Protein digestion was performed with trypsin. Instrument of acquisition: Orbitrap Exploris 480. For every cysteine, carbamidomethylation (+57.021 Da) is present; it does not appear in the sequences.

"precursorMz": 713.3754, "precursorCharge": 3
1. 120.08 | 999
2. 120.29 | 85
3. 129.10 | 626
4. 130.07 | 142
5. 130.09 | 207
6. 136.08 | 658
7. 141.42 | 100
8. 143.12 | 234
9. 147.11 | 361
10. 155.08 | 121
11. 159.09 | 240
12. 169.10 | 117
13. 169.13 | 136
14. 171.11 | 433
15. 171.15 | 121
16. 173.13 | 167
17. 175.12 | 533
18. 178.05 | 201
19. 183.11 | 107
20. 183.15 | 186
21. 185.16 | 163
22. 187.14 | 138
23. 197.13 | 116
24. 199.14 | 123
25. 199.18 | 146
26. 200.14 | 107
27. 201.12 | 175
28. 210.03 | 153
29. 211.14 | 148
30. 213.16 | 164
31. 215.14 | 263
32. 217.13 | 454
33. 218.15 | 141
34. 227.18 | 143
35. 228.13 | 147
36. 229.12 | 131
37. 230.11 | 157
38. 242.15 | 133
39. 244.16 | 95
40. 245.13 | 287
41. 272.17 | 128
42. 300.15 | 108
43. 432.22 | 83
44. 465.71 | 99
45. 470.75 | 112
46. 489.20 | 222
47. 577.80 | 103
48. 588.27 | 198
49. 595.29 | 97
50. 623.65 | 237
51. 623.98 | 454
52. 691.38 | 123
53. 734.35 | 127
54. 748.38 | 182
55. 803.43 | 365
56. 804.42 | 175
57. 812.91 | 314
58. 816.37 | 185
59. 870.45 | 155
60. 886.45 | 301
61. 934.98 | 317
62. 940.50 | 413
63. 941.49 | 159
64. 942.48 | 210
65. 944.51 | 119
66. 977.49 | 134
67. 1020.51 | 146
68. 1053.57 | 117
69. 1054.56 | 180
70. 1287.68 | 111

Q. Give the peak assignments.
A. immonium F 120.08; y(1)-H2O 129.10; y(1)-NH3 130.09; a(2) 143.12; y(1) 147.11; b(2) 171.11; y(2)-H2O 200.14; y(2)-NH3 201.12; y(2) 218.15; y(9) 2+ 470.75; internal PFED 489.20; internal PFEDV 588.27; y(17) 3+ 623.65; y(17) 3+ isotope 623.98; y(8) 803.43; y(15) 2+ 812.91; y(16) 2+ 886.45; y(17) 2+ 934.98; y(10) 1053.57

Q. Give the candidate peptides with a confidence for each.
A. LGVPFEDVEVLHGDTQIAAK - 99%